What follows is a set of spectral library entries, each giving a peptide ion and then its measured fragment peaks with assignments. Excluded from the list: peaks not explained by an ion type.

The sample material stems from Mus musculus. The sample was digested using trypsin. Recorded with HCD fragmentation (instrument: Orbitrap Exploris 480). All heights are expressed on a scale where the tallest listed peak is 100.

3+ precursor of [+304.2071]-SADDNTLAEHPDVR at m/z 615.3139
274.19=100 y2;
693.34=44 b4;
823.41=33 y7;
175.12=29 y1;
807.39=28 b5;
578.31=24 b3;
486.27=23 y4;
623.33=22 y5;
908.43=18 b6;
936.50=12 y8;
463.29=12 b2;
890.42=11 b6-H2O;
392.25=10 b1;
752.37=9 y6;
213.09=9 internal-PD;
469.24=9 y4-NH3;
257.16=8 y2-NH3;
338.15=7 internal-AEH;
158.09=6 y1-NH3;
880.44=6 a6;
267.11=5 internal-EH;
305.22=5 tag ion;
389.22=5 y3;
372.19=4 y3-NH3;
1021.52=4 b7;
1037.54=4 y9;
312.16=4 internal-PDV;
779.39=3 a5;
350.15=3 internal-HPD;
235.12=3 internal-HP;
312.17=3 y5++;
216.10=3 internal-NT;
320.14=3 internal-AEH-H2O
Confidence: 0.99

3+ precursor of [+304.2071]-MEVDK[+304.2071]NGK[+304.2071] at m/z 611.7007
779.40=100 b4;
565.30=80 b2;
305.22=61 tag ion;
527.85=58 y4++;
436.26=49 b1;
508.34=46 y2;
622.39=46 y3;
451.32=40 y1;
664.37=38 b3;
408.26=31 a1;
699.42=27 y7++;
537.31=21 a2;
634.90=18 y6++;
605.36=14 y3-NH3
Confidence: 0.99

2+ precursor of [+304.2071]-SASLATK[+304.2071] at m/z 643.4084
663.40=100 b4;
552.37=86 y2;
734.44=83 b5;
451.32=78 y1;
550.32=76 b3;
623.41=69 y3;
392.25=56 b1;
305.22=49 tag ion;
736.50=32 y4;
605.40=32 y3-H2O;
823.53=31 y5;
635.41=28 a4;
835.49=26 b6;
463.29=25 b2;
894.56=24 y6;
645.39=17 b4-H2O;
522.32=14 a3;
435.29=10 a2;
364.25=9 a1
Confidence: 0.99

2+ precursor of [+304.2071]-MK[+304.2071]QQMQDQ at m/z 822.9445
562.84=100 b4++;
749.91=63 b7++;
436.26=56 b1;
692.39=49 b6++;
305.22=45 tag ion;
628.36=44 b5++;
1209.63=30 y7;
814.43=26 parent-NH3++;
408.26=23 a1;
147.08=20 y1;
1124.68=18 b4;
996.63=17 b3;
262.11=17 y2;
372.15=15 y3-H2O;
244.09=14 y2-H2O;
868.57=13 b2;
820.47=11 internal-K[+304.2071]QQM
Confidence: 0.99